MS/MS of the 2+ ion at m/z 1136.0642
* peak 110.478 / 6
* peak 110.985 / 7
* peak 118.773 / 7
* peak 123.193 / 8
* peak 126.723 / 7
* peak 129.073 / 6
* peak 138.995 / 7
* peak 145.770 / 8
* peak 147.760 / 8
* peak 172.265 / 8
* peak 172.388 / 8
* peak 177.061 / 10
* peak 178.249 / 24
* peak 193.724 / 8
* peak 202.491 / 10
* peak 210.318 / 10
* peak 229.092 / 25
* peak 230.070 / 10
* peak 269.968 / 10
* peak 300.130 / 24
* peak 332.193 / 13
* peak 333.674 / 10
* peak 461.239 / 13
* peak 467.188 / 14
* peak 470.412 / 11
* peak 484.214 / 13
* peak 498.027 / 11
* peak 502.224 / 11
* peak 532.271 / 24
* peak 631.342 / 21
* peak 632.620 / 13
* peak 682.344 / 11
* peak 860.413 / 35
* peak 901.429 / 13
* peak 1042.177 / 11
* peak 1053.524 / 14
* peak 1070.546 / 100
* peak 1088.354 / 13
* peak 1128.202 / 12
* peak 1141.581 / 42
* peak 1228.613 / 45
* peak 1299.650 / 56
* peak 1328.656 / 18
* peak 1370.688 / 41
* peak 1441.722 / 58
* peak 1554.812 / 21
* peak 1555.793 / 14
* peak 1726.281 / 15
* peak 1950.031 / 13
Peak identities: 332.19 (y3), 461.24 (y4), 532.27 (y5), 631.34 (y6), 860.41 (y9), 1070.55 (y11), 1141.58 (y12), 1228.61 (y13), 1299.65 (y14), 1370.69 (y15), 1441.72 (y16), 1554.81 (y17), 229.09 (b2), 300.13 (b3), 502.22 (b5), 901.43 (b9), 1053.52 (y11-17), 484.21 (b5-18)
Top candidate: NNATTSQIAAASAPIGGDVAENAK, 0.99
PTMs: none | Calculated mass: 2270.1139 Da | Protein: Cpl-7 lysozyme C-terminal domain-containing protein (CUB97_09255, A0A2M8MAY8) | Residues: 181-204 | Order not fixed by the main ion series: S6-Q7, P14-I15, G16-D18, N22-K24

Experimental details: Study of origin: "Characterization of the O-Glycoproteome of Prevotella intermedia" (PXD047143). The sample originates from Prevotella intermedia ATCC 25611 = DSM 20706. Sample conditions: strain: ATCC 25611. Digestion enzyme: trypsin. Analysis was carried out on Orbitrap Fusion Lumos.